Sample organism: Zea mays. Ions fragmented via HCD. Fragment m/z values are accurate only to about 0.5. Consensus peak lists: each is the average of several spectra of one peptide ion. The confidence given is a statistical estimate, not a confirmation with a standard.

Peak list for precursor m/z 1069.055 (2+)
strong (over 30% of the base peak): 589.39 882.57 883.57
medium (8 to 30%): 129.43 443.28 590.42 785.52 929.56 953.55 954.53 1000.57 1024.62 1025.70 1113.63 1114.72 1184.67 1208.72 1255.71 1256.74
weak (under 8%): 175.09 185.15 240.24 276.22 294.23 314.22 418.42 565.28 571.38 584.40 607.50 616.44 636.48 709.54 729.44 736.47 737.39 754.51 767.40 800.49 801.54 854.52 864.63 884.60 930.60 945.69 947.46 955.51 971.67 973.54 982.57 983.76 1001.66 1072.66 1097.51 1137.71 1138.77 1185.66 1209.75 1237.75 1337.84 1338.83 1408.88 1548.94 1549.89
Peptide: KQTEELAEAIAAPPVPSEEK - almost certain
Modified residues: none; Bonds covered: 11 of 19; Order taken from the database: K1-E5, P14-V15, P16-E18, E19-K20
Ion assignments: 240.24 is b2-NH3, 276.22 is y2, 571.38 is y5-H2O, 589.39 is y5, 590.42 is y5 iso1, 616.44 is b5, 729.44 is b6, 767.40 is y7-H2O, 785.52 is y7, 800.49 is b7, 882.57 is y8, 883.57 is y8 iso1, 929.56 is b8, 930.60 is b8 iso1, 953.55 is y9, 954.53 is y9 iso1, 982.57 is b9-H2O, 1000.57 is b9, 1001.66 is b9 iso1, 1024.62 is y10, 1025.70 is y10 iso1, 1113.63 is b10, 1114.72 is b10 iso1, 1137.71 is y11, 1138.77 is y11 iso1, 1184.67 is b11, 1185.66 is b11 iso1, 1208.72 is y12, 1209.75 is y12 iso1, 1237.75 is b12-H2O, 1255.71 is b12, 1256.74 is b12 iso1, 1337.84 is y13, 1408.88 is y14, 1548.94 is b15, 1549.89 is b15 iso1